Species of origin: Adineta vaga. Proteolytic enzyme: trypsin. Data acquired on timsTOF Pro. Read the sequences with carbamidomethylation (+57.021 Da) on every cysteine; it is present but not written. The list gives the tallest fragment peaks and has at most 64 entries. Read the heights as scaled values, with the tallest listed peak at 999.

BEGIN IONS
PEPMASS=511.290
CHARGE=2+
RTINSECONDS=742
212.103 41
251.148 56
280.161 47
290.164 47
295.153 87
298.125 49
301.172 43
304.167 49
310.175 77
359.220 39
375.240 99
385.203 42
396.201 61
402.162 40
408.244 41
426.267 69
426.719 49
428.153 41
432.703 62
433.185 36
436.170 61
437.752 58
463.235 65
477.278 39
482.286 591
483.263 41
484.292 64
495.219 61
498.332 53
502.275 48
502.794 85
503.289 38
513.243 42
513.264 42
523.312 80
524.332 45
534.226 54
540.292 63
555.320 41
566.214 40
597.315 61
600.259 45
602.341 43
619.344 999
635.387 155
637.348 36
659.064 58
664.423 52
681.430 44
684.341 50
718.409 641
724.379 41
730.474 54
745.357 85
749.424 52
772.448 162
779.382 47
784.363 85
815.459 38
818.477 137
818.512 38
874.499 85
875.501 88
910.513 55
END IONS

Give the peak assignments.
y4 at 482.286, y5 +H at 619.344, y5++ at 310.175, y6 +V at 718.409, y8 +GV at 874.499, y8++ at 437.752, b3 +FGV at 304.167, b5 +VH at 540.292, b6 +G at 597.315, y2-NH3 at 295.153, precursor-H2O++ at 502.275, internal-IH at 251.148, y8 iso1 at 875.501

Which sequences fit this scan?
FGVVHGIHR (prob. 0.99)